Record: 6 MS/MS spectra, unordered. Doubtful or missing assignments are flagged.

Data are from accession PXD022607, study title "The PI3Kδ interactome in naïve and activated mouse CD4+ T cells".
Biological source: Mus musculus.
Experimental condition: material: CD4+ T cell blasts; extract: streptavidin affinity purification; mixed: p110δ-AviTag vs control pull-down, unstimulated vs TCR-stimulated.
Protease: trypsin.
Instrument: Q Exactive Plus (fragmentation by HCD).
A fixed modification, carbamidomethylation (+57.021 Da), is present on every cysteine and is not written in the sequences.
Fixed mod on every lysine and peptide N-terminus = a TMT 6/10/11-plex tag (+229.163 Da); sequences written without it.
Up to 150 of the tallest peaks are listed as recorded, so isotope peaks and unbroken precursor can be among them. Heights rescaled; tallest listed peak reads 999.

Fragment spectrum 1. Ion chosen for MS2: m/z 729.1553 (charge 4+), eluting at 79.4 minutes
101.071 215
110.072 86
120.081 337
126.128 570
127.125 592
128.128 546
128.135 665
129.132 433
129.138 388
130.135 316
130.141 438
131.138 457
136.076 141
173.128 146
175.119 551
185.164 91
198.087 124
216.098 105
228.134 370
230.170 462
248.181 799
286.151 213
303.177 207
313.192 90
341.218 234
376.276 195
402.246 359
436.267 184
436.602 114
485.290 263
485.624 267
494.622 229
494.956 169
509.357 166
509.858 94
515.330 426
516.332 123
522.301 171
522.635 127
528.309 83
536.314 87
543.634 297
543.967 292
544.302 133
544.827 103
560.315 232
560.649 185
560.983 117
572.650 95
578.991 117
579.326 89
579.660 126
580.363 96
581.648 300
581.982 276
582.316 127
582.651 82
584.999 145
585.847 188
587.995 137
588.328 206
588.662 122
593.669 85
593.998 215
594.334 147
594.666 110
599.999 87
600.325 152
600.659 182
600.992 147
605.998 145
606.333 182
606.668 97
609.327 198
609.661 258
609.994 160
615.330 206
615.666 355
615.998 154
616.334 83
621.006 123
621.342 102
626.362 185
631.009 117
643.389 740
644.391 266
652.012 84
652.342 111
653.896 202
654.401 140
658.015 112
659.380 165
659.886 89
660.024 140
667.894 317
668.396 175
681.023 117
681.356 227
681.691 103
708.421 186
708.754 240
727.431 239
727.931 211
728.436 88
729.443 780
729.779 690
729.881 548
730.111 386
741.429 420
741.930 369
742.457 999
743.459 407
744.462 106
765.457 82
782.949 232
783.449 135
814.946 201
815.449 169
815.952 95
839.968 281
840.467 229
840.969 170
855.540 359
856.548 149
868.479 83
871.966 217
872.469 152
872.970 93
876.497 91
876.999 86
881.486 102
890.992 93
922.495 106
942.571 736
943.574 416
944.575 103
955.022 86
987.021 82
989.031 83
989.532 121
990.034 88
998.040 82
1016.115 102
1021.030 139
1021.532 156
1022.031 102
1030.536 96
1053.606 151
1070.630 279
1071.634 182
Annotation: y6 at 742.46, y5 at 643.39, y8 at 942.57, reporter at 128.14, reporter at 127.13, reporter at 126.13, y1 at 175.12, reporter at 128.13, cleaved tag at 230.17, reporter at 131.14, reporter at 130.14, reporter at 129.13, y4 at 515.33, b8^2 at 741.43, y8+i at 943.57, y6+i at 743.46, reporter at 129.14, internal VQ at 228.13, b8^2+i at 741.93, y3 at 402.25, y7 at 855.54, b11^3+i at 615.67, imm F at 120.08, b7^2 at 667.89, reporter at 130.14, b10^3 at 581.65, b9^3 at 543.63, b9^3+i at 543.97, y9 at 1070.63, b10^3+i at 581.98, y5+i at 644.39, internal IVQ at 341.22, b8^3 at 494.62, b10^2 at 871.97, imm Q at 101.07, y2-NH3 at 286.15, y2 at 303.18, b11^3 at 615.33, b9^2 at 814.95, b6-NH3^2 at 585.85, y5-NH3 at 626.36, y9+i at 1071.63, b7^2+i at 668.40, b8^3+i at 494.96, b9^2+i at 815.45, b7-NH3^2 at 659.38, b13-H2O^2+i at 1021.53, b11^3+2i at 616.00, b10^2+i at 872.47, y9-NH3 at 1053.61, y7+i at 856.55, b13-H2O^2 at 1021.03, b9^3+2i at 544.30, b10^3+2i at 582.32, internal NT-H2O at 198.09, y4+i at 516.33, b12^3 at 658.02, y6+2i at 744.46, b11^2 at 922.50, internal NT at 216.10, y8+2i at 944.58, b5^2 at 544.83, b13-H2O^2+2i at 1022.03, b9^2+2i at 815.95, b10^2+2i at 872.97, b7-NH3^2+i at 659.89, b5-NH3^2 at 536.31, b11^3+3i at 616.33, b10^3+3i at 582.65
Candidate sequences:
  KSEREVFFM[Oxidation]NTQSIVQLVQR - very high
Chemical formula: C123[13C]8H215N33[15N]2O37S | Precursor error: -0.9 ppm | Explained intensity: 58% | Order taken from the database: K1-E5, V6-F7

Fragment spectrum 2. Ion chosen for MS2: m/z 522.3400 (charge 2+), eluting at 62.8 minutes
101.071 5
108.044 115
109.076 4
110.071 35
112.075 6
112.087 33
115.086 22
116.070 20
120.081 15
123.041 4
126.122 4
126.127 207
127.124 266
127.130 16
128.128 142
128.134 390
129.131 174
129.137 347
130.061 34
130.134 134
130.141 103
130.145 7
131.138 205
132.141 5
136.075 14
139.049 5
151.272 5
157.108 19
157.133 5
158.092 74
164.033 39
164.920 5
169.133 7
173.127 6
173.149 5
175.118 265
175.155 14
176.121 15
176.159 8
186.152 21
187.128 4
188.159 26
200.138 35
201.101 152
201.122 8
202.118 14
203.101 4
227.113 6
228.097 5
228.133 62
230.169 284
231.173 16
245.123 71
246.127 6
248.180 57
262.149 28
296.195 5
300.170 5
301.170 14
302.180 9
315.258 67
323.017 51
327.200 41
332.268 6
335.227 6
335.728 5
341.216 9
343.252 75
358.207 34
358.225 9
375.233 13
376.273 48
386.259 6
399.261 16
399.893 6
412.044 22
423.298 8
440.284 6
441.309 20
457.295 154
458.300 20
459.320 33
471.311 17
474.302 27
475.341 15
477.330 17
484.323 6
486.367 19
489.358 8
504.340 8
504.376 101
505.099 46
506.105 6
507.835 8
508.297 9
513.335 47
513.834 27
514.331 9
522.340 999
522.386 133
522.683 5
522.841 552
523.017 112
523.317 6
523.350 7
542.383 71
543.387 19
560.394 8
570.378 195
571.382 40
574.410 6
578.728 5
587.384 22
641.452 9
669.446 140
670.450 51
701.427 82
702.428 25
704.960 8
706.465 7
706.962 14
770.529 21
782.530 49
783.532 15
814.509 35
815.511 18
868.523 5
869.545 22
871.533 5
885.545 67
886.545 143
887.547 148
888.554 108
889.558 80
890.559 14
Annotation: p^2 at 522.34, p^2+i at 522.84, reporter at 128.13, reporter at 129.14, cleaved tag at 230.17, reporter at 127.12, y1 at 175.12, reporter at 126.13, reporter at 131.14, b3 at 570.38, reporter at 129.13, b2 at 457.30, reporter at 128.13, b4 at 669.45, reporter at 130.13, reporter at 130.14, y6 at 701.43, b1 at 343.25, y1-NH3 at 158.09, y2-NH3 at 245.12, a3 at 542.38, a1 at 315.26, b4+i at 670.45, b5 at 782.53, p-H2O^2 at 513.34, internal NIV at 327.20, b3+i at 571.38, y3-NH3 at 358.21, imm R-NH3 at 112.09, y2 at 262.15, y4 at 474.30, p-H2O^2+i at 513.83, y6+i at 702.43, y5 at 587.38, b2+i at 458.30, y1-H2O at 157.11, a3+i at 543.39, reporter at 127.13, cleaved tag+i at 231.17, b5+i at 783.53, y1+i at 176.12, y3 at 375.23, a4 at 641.45, p-H2O^2+2i at 514.33, reporter at 130.15, y2-NH3+i at 246.13, internal NIVL at 440.28, reporter+i at 132.14, reporter at 126.12
Candidate sequences:
  INIVLSR - moderate
  LNLVLSR - very low
Mass alone cannot separate the I and L versions.

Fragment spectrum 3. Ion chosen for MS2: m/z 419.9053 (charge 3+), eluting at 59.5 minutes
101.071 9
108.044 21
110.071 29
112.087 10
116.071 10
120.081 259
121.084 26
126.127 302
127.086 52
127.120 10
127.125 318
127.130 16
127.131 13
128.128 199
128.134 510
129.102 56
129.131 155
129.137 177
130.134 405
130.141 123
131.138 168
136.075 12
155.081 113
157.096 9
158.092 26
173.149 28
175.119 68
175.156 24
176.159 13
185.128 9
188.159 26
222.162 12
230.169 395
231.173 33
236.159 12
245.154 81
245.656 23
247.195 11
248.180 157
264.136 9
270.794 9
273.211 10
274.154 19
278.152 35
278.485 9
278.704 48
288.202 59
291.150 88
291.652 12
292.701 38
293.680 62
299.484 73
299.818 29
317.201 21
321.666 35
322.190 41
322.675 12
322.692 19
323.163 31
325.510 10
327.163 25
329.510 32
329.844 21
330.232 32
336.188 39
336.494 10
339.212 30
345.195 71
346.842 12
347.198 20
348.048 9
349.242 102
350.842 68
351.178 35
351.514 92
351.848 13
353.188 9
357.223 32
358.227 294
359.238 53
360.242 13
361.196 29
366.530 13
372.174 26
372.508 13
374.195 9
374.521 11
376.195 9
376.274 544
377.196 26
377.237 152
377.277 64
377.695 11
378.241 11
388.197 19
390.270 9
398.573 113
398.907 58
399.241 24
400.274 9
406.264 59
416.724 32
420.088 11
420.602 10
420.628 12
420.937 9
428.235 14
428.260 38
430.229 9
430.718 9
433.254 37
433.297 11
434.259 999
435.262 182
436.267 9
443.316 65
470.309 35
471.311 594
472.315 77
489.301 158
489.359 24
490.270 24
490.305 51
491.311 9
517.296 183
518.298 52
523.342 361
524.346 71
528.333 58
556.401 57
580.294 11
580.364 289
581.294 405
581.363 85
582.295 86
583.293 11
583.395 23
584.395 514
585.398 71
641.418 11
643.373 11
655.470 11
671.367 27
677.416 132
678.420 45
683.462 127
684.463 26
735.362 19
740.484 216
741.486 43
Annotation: b2 at 434.26, y1 at 376.27, reporter at 128.13, reporter at 130.13, b3 at 581.29, cleaved tag at 230.17, y2 at 523.34, reporter at 127.13, reporter at 126.13, y3 at 580.36, imm F at 120.08, reporter at 128.13, b3-CH4SO at 517.30, b2+i at 435.26, reporter at 129.14, reporter at 131.14, reporter at 129.13, b1 at 377.24, y4 at 677.42, reporter at 130.14, p-CH4SO^3 at 398.57, internal PG at 155.08, a1 at 349.24, b3+i at 582.30, y3+i at 581.36, y2+i at 524.35, y1+i at 377.28, a2 at 406.26, p-CH4SO^3+i at 398.91, b3-CH4SO+i at 518.30, internal PG-CO at 127.09, y4+i at 678.42, cleaved tag+i at 231.17, y4^2 at 339.21, b5-CH4SO at 671.37, imm F+i at 121.08, p-CH4SO^3+2i at 399.24, b5 at 735.36, reporter at 127.13, reporter at 127.13, b3+2i at 583.29, b1+i at 378.24, reporter at 127.12, b2+2i at 436.27
Candidate sequences:
  FGM[Oxidation]PGFK - very high
Chemical formula: C54[13C]8H94N10[15N]2O13S | Precursor error: -4.2 ppm | Explained intensity: 61% | Order taken from the database: none

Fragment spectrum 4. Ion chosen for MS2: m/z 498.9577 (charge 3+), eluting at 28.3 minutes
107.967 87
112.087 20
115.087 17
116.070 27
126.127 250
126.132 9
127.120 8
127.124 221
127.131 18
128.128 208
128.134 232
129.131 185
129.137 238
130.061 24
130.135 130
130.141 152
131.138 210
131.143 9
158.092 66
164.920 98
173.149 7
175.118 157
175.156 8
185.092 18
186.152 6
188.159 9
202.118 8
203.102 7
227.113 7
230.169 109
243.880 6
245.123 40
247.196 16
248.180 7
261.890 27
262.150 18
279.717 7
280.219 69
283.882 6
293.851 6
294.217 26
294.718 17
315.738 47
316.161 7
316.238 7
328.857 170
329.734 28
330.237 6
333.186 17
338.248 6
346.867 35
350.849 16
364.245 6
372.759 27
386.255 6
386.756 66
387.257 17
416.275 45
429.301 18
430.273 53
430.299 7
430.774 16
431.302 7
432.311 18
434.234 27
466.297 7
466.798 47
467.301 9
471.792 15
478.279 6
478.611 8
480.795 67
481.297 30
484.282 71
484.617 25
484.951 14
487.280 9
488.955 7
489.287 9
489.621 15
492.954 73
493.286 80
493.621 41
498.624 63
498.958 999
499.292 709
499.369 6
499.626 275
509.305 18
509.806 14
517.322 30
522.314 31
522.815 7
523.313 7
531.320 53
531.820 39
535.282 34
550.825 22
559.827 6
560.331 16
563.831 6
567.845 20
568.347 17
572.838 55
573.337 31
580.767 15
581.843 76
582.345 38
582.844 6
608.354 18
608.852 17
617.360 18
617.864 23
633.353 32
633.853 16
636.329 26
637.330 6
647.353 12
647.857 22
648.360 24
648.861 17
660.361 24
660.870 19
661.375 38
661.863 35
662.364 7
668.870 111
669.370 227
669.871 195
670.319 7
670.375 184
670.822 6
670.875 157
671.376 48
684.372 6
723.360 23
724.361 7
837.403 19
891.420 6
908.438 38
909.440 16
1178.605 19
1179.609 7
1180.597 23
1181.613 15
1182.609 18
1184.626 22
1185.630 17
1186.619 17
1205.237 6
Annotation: p^3 at 498.96, p^3+i at 499.29, p^3+2i at 499.63, reporter at 126.13, reporter at 129.14, reporter at 128.13, reporter at 127.12, reporter at 131.14, reporter at 128.13, reporter at 129.13, y1 at 175.12, reporter at 130.14, reporter at 130.14, cleaved tag at 230.17, p-NH3^3 at 493.29, b7^2 at 581.84, p-H2O^3 at 492.95, b5^2 at 480.80, y1-NH3 at 158.09, b3^2 at 386.76, b7-H2O^2 at 572.84, b6^2 at 531.32, b4^2 at 430.27, p-NH3^3+i at 493.62, y2-NH3 at 245.12, b6^2+i at 531.82, y9 at 908.44, b7^2+i at 582.35, y5 at 535.28, b6-H2O^2 at 522.31, b7-H2O^2+i at 573.34, b5^2+i at 481.30, b2^2 at 329.73, y4 at 434.23, y6 at 636.33, b1^2 at 294.22, b8^2+i at 617.86, y7 at 723.36, imm R-NH3 at 112.09, y8 at 837.40, b8-H2O^2 at 608.35, b8^2 at 617.36, y2 at 262.15, reporter at 127.13, b8-H2O^2+i at 608.85, y3 at 333.19, b1^2+i at 294.72, b3^2+i at 387.26, b4^2+i at 430.77, y9+i at 909.44, b5-H2O^2 at 471.79, reporter at 131.14, reporter at 126.13, reporter at 127.12, y3-NH3 at 316.16, y7+i at 724.36, b6-H2O^2+2i at 523.31, b6-H2O^2+i at 522.82, b2^2+i at 330.24, y6+i at 637.33, b7^2+2i at 582.84, y9-NH3 at 891.42
Candidate sequences:
  KANSTTTASR - very high
Chemical formula: C56[13C]8H113N17[15N]2O21 | Precursor error: -3.7 ppm | Explained intensity: 67% | Order taken from the database: none

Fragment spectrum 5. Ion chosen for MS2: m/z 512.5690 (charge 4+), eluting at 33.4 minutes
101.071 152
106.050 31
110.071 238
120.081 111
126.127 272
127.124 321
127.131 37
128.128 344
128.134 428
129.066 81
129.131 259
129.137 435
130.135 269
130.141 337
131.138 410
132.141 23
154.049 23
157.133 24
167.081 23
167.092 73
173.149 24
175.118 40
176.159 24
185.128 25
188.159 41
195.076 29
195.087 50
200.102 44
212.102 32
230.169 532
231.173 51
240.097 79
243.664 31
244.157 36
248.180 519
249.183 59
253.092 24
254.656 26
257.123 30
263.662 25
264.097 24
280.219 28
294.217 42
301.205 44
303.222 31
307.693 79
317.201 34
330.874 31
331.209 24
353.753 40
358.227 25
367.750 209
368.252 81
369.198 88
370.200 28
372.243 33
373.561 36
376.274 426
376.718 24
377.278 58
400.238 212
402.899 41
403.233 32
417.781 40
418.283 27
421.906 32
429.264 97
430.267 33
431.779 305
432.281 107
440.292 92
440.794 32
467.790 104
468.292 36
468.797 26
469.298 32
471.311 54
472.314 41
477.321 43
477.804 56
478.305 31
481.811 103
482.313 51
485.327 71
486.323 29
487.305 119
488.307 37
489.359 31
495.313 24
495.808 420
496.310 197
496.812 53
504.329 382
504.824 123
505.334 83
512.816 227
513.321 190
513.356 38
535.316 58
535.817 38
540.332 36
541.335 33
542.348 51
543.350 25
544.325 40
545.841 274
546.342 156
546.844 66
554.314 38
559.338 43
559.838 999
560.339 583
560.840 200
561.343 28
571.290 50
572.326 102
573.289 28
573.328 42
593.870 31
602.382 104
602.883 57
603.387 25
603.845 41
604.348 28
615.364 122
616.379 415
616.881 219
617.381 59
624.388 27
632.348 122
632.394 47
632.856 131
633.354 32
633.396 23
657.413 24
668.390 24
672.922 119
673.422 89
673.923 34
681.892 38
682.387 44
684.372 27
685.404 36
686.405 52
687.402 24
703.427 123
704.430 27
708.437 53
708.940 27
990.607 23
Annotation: b5^2 at 559.84, b5^2+i at 560.34, cleaved tag at 230.17, reporter at 129.14, reporter at 128.13, y1 at 376.27, b4^2 at 495.81, b6^2 at 616.38, reporter at 131.14, y2 at 504.33, reporter at 128.13, reporter at 130.14, reporter at 127.12, b3^2 at 431.78, reporter at 126.13, reporter at 130.14, reporter at 129.13, b6^2+i at 616.88, b2^2 at 367.75, b5^2+2i at 560.84, b4^2+i at 496.31, imm Q at 101.07, y4 at 703.43, y3-NH3 at 615.36, y2-NH3 at 487.31, b7^2 at 672.92, imm F at 120.08, b3^2+i at 432.28, b7^2+i at 673.42, y2+i at 505.33, b2^2+i at 368.25, b6^2+2i at 617.38, y1+i at 377.28, b8^2 at 708.44, b4^2+2i at 496.81, y4-NH3 at 686.41, cleaved tag+i at 231.17, y3 at 632.39, internal AQ at 200.10, b1^2 at 294.22, reporter at 127.13, y2-NH3+i at 488.31, y2-NH3^2 at 244.16, b7^2+2i at 673.92, internal QQ at 257.12, y2-H2O at 486.32, b5^2+3i at 561.34, y4+i at 704.43, b8^2+i at 708.94, internal LA at 185.13, internal LA-CO at 157.13, y4-NH3+i at 687.40, y3+i at 633.40, reporter+i at 132.14, b4 at 990.61
Candidate sequences:
  KFQQQILAQQK - very high
Chemical formula: C85[13C]12H162N21[15N]3O23 | Precursor error: -4.4 ppm | Explained intensity: 63% | Order taken from the database: none

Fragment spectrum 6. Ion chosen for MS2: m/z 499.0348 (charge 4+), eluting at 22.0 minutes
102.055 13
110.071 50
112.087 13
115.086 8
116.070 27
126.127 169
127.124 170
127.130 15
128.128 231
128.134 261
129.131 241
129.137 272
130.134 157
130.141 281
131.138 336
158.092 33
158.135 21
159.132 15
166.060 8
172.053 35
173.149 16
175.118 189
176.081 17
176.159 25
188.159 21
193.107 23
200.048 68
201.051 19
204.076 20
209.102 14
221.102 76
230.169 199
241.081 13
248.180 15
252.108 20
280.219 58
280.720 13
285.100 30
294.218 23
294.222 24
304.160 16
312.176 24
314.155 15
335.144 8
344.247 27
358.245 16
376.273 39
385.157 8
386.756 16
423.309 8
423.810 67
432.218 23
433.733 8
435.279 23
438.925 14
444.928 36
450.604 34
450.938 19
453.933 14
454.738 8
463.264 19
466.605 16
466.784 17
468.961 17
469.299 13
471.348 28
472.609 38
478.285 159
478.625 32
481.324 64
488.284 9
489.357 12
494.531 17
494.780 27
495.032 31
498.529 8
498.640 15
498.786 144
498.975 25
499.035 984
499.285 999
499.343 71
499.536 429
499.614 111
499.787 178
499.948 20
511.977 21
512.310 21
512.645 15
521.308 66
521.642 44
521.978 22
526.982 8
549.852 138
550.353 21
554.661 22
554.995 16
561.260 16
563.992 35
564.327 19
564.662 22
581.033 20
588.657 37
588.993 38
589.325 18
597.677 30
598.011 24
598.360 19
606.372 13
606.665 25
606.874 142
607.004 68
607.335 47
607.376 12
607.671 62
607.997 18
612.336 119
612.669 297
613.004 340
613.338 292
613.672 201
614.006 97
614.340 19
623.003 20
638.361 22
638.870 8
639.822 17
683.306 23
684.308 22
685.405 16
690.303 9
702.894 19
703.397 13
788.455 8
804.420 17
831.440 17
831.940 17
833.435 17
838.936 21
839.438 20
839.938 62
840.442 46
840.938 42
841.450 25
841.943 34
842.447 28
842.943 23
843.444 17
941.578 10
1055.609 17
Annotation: p^4+i at 499.29, p^4 at 499.04, p^4+2i at 499.54, reporter at 131.14, reporter at 130.14, reporter at 129.14, reporter at 128.13, reporter at 129.13, reporter at 128.13, cleaved tag at 230.17, y1 at 175.12, p^4+3i at 499.79, reporter at 127.12, reporter at 126.13, reporter at 130.13, b10^3 at 607.00, b8^3 at 521.31, b10^3+2i at 607.67, b10^3+i at 607.34, b8^3+i at 521.64, b9^3 at 563.99, y1-NH3 at 158.09, p-NH3^4+i at 495.03, p-NH3^4 at 494.78, b1^2 at 294.22, y3 at 432.22, b6^3 at 435.28, b8^3+2i at 521.98, b9^3+2i at 564.66, b9^3+i at 564.33, y9^2 at 639.82, p-H2O^4 at 494.53, b3^2 at 386.76, y2 at 304.16, b2^2 at 358.25, y4 at 561.26, reporter at 127.13, imm R-NH3 at 112.09, imm E at 102.06, y5 at 690.30
Candidate sequences:
  KQGSSKEEQER - very high
Chemical formula: C75[13C]12H148N21[15N]3O28 | Precursor error: -5.4 ppm | Explained intensity: 57% | Order taken from the database: S4-K6